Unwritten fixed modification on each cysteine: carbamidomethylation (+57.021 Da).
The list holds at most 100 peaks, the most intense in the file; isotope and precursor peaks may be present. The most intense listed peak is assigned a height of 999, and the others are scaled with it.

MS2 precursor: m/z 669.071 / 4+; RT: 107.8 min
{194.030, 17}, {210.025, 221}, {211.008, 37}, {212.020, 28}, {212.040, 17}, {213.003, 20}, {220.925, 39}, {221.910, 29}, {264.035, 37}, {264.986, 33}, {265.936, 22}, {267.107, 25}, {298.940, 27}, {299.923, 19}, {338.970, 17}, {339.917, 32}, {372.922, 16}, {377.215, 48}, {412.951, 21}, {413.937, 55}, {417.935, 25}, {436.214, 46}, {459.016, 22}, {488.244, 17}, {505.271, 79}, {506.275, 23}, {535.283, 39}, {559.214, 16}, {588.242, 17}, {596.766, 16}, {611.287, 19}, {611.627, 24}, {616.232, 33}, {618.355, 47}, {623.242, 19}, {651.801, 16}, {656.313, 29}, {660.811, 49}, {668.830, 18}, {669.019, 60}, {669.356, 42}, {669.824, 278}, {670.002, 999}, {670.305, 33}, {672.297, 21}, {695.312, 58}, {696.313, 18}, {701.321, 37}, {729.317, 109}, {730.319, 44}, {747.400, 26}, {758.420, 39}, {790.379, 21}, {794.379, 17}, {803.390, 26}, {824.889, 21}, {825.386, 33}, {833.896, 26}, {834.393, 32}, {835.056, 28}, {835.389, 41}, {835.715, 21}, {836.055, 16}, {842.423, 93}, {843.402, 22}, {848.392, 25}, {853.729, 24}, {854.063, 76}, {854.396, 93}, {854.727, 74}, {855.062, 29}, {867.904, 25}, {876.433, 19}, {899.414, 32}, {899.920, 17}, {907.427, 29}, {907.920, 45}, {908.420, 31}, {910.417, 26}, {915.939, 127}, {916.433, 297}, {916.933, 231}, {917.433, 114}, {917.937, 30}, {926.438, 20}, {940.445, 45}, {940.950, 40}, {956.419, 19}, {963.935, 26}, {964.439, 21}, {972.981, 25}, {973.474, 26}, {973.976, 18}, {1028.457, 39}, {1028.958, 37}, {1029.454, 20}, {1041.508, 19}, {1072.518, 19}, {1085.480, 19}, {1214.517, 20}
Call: LGYEEHIPGQTRDWN(+0.98)EELQTTR
Assignment confidence: 0.60
Also possible: LGYEEHIPGQ(+0.98)TRDWNEELQTTR, probability 0.25
Neutral mass: 2672.255 Da
Assignments (best match): 377.215: y3 | 505.271: y4 | 618.355: y5 | 747.400: y6 | 876.433: y7 | 867.904: y14++ | 916.433: y15++ | 611.287: y15+++ | 972.981: y16++ | 1041.508: y17++ | 835.056: y20+++ | 854.063: y21+++ | 729.317: b6 | 899.414: b15++ | 963.935: b16++ | 1028.457: b17++ | 488.244: y4-NH3 | 907.427: y15-H2O++ | 907.920: y15-NH3++ | 701.321: a6 | 559.214: YEEH internal | 506.275: y4 isotope | 611.627: y15+++ isotope | 730.319: b6 isotope | 835.389: y20+++ isotope | 854.396: y21+++ isotope | 854.727: y21+++ 2nd isotope | 855.062: y21+++ 3rd isotope | 899.920: b15++ isotope | 908.420: y15-NH3++ isotope | 916.933: y15++ isotope | 917.433: y15++ 2nd isotope | 917.937: y15++ 3rd isotope | 964.439: b16++ isotope | 1028.958: b17++ isotope | 1029.454: b17++ 2nd isotope

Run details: The study's record names Homo sapiens and Mus musculus. The peptides result from digestion with trypsin. The measurements were made on Q Exactive.